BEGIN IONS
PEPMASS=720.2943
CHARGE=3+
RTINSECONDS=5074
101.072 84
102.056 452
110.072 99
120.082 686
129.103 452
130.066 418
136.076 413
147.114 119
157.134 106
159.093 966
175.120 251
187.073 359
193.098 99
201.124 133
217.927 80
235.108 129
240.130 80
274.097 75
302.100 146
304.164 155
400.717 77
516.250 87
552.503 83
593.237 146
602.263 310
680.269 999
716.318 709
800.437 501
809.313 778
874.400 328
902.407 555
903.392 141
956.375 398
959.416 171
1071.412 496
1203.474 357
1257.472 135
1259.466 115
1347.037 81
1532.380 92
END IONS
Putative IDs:
* RQMADGGWGEDFESC[Carbamidomethyl]EER, probability 0.99
Elemental formula: C87H127N27O34S2
Theoretical neutral mass: 2157.8480 Da
Precursor mass error: +6.0 ppm
Backbone bonds with an ion: 11 of 17
Source protein: Lanosterol synthase (LSS, P48449)
Protein positions: 622-639
Protein's organism: Homo sapiens
Assignments: [(175.120, "y1"), (304.164, "y2"), (593.237, "y4"), (680.269, "y5"), (809.313, "y6"), (956.375, "y7"), (1071.412, "y8"), (1257.472, "y10"), (602.263, "b5"), (716.318, "b7"), (902.407, "b8"), (959.416, "b9"), (1203.474, "b11"), (874.400, "a8"), (187.073, "internal AD"), (302.100, "internal GED"), (101.072, "imm Q"), (102.056, "imm E"), (120.082, "imm F"), (159.093, "imm W")]

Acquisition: Source organism: Homo sapiens. Conditions of this sample: strain: HMEC; material: cell line. Fragmentation type: HCD.